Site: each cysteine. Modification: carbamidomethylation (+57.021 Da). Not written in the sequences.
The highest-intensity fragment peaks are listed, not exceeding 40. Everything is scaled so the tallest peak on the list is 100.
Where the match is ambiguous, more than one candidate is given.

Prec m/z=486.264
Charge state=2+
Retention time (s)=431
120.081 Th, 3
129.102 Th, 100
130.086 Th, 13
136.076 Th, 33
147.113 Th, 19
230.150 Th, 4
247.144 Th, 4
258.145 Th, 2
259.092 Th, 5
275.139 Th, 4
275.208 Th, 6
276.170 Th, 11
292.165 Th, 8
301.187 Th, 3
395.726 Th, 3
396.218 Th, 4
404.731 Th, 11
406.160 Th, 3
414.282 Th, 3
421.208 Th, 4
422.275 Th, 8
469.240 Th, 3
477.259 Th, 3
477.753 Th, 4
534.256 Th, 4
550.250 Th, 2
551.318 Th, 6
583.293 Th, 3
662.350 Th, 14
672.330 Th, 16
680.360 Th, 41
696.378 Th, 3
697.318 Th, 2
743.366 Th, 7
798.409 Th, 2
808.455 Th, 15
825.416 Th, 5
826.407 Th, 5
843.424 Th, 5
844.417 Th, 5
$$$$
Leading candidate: YKEEFKK
Estimated confidence: very high, 99%
Molecular formula: C46H70N10O13
Monoisotopic mass: 970.5124 Da
Intensity explained: 85%
Backbone bonds with an ion: 6 of 6
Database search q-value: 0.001
Protein match: Nebulette (NEBL, O76041)
Location: 54-60
Organism: Homo sapiens
Measured neutral mass: 970.513 Da
Residues the ladder does not order: none
Peak labels: 120.081 is Imm-F, 129.102 is y1-18, 130.086 is y1-17, 136.076 is Imm-Y, 147.113 is y1, 230.150 is KE-28 internal, 258.145 is KE internal, 259.092 is EE internal, 275.139 is b2-17, 275.208 is y2, 276.170 is FK internal, 292.165 is b2, 395.726 is y6-18^2, 396.218 is y6-17^2, 404.731 is y6^2, 406.160 is EEF internal, 421.208 is b3, 422.275 is y3, 477.259 is precursor-18^2, 477.753 is precursor-17^2, 534.256 is KEEF internal, 550.250 is b4, 551.318 is y4, 662.350 is y5-18, 680.360 is y5, 697.318 is b5, 808.455 is y6, 825.416 is b6

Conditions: The biological source of the sample is Homo sapiens. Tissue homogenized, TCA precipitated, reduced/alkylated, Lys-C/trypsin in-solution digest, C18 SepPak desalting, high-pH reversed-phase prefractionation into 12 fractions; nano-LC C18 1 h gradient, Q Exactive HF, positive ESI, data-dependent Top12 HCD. Sample conditions: material: right atrium biopsy; clinical group: mitral valve regurgitation; fraction: 1. Digestion: trypsin. Fragmented using HCD.